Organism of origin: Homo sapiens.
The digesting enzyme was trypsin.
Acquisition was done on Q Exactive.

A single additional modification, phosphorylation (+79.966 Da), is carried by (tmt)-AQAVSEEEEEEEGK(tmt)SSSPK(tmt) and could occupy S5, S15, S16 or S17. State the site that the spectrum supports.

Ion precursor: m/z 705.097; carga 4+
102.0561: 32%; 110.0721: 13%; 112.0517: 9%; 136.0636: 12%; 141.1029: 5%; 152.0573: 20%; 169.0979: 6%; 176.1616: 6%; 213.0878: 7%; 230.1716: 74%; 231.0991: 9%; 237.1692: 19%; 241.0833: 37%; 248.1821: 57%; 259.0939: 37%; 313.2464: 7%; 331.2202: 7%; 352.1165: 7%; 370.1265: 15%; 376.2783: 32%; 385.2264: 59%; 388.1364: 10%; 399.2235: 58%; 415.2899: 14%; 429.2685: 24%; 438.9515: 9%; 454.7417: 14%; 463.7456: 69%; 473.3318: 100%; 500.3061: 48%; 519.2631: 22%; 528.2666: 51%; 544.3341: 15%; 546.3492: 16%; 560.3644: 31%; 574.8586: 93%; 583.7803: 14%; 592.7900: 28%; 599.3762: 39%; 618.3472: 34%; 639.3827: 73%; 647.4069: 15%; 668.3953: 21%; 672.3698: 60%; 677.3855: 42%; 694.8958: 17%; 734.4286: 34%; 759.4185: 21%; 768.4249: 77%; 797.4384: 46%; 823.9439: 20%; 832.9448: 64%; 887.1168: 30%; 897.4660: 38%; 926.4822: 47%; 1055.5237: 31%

y7 2+ at 574.8586, y8 2+ at 639.3827 and y10 2+ at 768.4249 can be matched with the modification on S5, but not with it on S15. y7 2+ at 574.8586, y8 2+ at 639.3827 and y10 2+ at 768.4249 can be explained by S5 but not by S16. For y7 2+ at 574.8586, y8 2+ at 639.3827 and y10 2+ at 768.4249, S5 gives a match and placement on S17 gives none. The modified site is S5, giving (tmt)-AQAVS(ph)EEEEEEEGK(tmt)SSSPK(tmt).

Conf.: high
Interpreted peaks: imm. E 102.06, intact tag 230.17, internal EE-CO 231.10, y2 2+ 237.17, internal EE-H2O 241.08, internal EE 259.09, internal EEE-H2O 370.13, y1 376.28, internal EEE 388.14, internal GK(tmt) 415.29, b2 429.27, y2 473.33, b3 500.31, internal EGK(tmt) 544.33, y6 2+ 546.35, y3 560.36, y7 2+ 574.86, b4 599.38, y8 2+ 639.38, b5-H3PO4 668.40, y9-H2O 2+ 694.90, y5 734.43, y10-H2O 2+ 759.42, y10 2+ 768.42, b6-H3PO4 797.44, y11-H2O 2+ 823.94, y11 2+ 832.94, y12 2+ 897.47, b7-H3PO4 926.48, b8-H3PO4 1055.52